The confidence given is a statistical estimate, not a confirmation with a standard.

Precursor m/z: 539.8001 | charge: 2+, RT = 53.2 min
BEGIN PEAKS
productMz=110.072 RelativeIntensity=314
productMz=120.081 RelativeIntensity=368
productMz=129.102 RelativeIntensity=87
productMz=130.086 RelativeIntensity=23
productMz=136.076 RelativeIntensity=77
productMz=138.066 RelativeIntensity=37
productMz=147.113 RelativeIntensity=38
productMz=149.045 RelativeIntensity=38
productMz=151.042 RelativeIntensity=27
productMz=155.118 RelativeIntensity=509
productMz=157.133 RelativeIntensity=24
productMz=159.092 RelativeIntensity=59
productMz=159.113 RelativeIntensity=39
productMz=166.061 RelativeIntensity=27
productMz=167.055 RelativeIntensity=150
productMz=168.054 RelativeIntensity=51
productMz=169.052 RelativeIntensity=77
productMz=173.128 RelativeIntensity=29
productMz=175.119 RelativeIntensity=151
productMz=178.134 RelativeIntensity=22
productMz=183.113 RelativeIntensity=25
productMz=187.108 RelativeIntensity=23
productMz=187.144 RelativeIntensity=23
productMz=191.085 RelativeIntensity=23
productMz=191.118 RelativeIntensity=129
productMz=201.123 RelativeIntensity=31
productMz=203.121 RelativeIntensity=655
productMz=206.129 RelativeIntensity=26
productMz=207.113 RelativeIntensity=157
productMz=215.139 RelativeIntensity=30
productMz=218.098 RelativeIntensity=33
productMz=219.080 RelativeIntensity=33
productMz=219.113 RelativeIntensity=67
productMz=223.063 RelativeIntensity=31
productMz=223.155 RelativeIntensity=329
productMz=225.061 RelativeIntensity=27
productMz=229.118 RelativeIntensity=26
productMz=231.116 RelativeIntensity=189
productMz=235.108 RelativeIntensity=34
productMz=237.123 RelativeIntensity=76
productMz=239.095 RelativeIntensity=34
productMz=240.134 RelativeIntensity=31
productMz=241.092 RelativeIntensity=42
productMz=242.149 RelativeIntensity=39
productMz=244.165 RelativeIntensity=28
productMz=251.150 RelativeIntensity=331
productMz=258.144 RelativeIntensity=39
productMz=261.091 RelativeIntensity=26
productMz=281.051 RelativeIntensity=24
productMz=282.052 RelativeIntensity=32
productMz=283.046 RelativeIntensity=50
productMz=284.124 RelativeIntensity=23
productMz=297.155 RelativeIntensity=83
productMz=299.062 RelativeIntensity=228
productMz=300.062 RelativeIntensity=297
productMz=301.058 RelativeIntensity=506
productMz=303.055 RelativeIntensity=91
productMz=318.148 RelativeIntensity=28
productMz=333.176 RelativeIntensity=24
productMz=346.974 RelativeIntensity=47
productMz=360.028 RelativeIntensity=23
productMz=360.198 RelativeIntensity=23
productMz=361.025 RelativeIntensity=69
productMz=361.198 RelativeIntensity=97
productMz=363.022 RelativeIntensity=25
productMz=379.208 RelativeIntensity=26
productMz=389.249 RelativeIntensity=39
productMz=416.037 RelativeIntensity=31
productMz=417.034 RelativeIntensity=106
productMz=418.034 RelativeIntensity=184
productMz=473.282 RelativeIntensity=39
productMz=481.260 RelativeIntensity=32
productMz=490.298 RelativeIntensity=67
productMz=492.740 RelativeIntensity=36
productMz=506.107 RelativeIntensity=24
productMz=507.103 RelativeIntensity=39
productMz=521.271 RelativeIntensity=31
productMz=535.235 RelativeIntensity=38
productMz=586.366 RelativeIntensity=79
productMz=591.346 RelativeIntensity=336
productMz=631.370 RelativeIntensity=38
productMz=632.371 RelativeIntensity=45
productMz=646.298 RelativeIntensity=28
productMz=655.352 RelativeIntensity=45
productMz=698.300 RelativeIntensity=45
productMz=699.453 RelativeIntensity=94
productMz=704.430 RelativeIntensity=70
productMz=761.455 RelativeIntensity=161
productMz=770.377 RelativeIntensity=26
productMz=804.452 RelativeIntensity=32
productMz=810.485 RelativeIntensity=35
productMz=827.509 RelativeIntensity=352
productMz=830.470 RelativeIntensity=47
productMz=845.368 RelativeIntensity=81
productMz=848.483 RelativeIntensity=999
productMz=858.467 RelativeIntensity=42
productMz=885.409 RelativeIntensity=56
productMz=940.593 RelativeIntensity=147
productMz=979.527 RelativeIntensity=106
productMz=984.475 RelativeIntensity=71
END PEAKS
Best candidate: VMSGITTTLR (confidence 0.99)
Modified residues: none; Chemical formula: C45H83N13O15S; Error: +0.4 ppm; Share of listed intensity explained: 30%; Source protein: Tubulin beta chain (A0A0F7SGW2); Protein positions: 222-231; Taxon: Phaffia rhodozyma; Precursor neutral mass: 1077.586 Da; Residues whose order the peaks leave open: T8-L9
Assigned peaks: 175.119 y1 | 203.121 a2 | 231.116 b2 | 240.134 int. SGI-18 | 258.144 int. SGI | 318.148 b3 | 389.249 y3 | 481.260 y9-18^2+ | 490.298 y4 | 591.346 y5 | 704.430 y6 | 761.455 y7 | 830.470 y8-18 | 848.483 y8 | 979.527 y9
Looks chimeric with: HLQILLANR, 2+, precursor 539.33. Ions: 251.150 b2 | 360.198 y3 | 379.208 b3 | 473.282 y4 | 586.366 y5 | 699.453 y6 | 827.509 y7 | 940.593 y8

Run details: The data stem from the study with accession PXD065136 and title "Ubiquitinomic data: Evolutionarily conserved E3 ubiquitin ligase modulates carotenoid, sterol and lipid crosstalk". The sample under study is from Phaffia rhodozyma. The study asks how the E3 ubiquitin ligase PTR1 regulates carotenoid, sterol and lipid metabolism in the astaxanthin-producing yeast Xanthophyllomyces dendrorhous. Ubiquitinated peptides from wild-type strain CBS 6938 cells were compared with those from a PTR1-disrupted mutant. Enzyme: trypsin. The fragmentation method was HCD, and the measurements were made on Q Exactive HF-X.